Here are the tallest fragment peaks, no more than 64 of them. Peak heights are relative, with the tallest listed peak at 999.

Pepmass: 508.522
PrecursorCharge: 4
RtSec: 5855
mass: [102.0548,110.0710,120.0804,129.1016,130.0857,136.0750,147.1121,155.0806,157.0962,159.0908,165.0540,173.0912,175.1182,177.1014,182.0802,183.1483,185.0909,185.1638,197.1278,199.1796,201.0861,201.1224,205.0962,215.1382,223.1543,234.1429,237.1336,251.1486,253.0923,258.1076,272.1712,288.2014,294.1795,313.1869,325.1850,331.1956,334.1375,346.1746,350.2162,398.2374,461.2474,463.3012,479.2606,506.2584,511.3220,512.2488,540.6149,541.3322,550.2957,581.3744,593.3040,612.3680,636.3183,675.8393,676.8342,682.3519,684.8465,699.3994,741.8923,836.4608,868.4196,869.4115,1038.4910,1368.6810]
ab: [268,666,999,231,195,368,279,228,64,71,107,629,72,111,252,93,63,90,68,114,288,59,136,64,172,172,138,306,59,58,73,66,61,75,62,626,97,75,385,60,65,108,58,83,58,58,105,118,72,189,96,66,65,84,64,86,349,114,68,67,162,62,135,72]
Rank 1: AELVHLPSSFNHSAPLPSK
Estimated probability: 99%
Modified residues: none
Formula: C92H143N25O27
Theoretical neutral mass: 2030.0585 Da
Explained intensity: 65%
Annotated peaks:
120.0804 → imm F
110.0710 → imm H
173.0912 → a2
331.1956 → y3
350.2162 → int LVH
684.8465 → y13^2+
251.1486 → int HL
201.0861 → b2
147.1121 → y1
102.0548 → imm E
129.1016 → y1-H2O
130.0857 → y1-NH3
234.1429 → y2
223.1543 → int HL-CO
237.1336 → int VH
541.3322 → y5
699.3994 → y7
463.3012 → int LVHL
675.8393 → y13-H2O^2+
313.1869 → y3-H2O
550.2957 → b5
1368.6810 → y13
836.4608 → y8
612.3680 → y6
636.3183 → y12^2+
157.0962 → y3-H2O^2+
185.0909 → int PS
479.2606 → int ELVH

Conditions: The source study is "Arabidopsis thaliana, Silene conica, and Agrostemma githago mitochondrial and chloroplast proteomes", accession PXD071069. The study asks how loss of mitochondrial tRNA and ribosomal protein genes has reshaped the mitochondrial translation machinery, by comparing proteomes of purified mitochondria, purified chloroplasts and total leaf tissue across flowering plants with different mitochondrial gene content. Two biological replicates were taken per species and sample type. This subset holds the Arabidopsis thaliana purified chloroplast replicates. Sample details: organism: Arabidopsis thaliana; strain: Col-0; material: purified chloroplasts from rosette leaves; time: about 9 weeks after sowing; medium: potting mix, short day (10 h light); extract: PreOmics iST lysis, S-trap tryptic digest. The peptides result from digestion with trypsin. Acquisition: HCD on Q Exactive HF.